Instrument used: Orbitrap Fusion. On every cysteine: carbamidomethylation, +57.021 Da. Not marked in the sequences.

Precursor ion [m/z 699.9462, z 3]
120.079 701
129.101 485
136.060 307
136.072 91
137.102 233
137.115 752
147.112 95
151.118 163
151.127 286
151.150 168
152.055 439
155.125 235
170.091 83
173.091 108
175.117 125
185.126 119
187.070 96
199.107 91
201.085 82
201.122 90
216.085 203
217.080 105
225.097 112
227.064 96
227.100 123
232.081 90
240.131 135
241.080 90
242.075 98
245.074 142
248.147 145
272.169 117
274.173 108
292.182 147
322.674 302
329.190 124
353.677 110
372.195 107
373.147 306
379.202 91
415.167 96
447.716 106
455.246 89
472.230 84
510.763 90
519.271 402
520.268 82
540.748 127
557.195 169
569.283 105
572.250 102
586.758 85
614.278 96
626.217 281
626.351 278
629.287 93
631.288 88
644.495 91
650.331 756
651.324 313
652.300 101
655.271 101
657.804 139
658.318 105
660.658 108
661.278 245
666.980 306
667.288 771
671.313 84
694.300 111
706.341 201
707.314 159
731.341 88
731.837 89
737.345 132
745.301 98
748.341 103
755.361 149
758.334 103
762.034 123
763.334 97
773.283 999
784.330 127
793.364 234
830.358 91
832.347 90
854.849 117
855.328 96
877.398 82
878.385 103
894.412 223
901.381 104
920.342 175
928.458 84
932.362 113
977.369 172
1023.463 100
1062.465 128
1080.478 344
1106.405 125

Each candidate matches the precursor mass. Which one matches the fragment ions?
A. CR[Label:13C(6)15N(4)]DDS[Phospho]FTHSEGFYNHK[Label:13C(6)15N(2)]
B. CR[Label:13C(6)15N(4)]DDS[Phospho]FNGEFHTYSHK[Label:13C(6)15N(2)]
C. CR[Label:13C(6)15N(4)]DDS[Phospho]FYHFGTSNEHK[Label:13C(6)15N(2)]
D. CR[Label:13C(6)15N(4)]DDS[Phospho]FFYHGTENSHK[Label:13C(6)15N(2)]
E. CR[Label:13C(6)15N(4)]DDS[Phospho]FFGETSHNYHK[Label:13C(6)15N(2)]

Answer: E

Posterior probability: 0.99
Fragment assignments:
m/z 120.079: immonium F
m/z 136.072: immonium Y
m/z 137.115: y1-H2O+
m/z 155.125: y1+
m/z 274.173: y2-H2O+
m/z 292.182: y2+
m/z 353.677: y5++
m/z 415.167: HNY internal
m/z 447.716: y7++
m/z 455.246: y3+
m/z 540.748: y9++
m/z 557.195: b4+
m/z 569.283: y4+
m/z 614.278: y10++
m/z 626.217: b5-H3PO4+
m/z 667.288: prec-H3PO4+++
m/z 706.341: y5+
m/z 773.283: b6-H3PO4+
m/z 793.364: y6+
m/z 877.398: y7-NH3+
m/z 894.412: y7+
m/z 920.342: b7-H3PO4+
m/z 977.369: b8-H3PO4+
m/z 1023.463: y8+
m/z 1062.465: y9-H2O+
m/z 1080.478: y9+
m/z 1106.405: b9-H3PO4+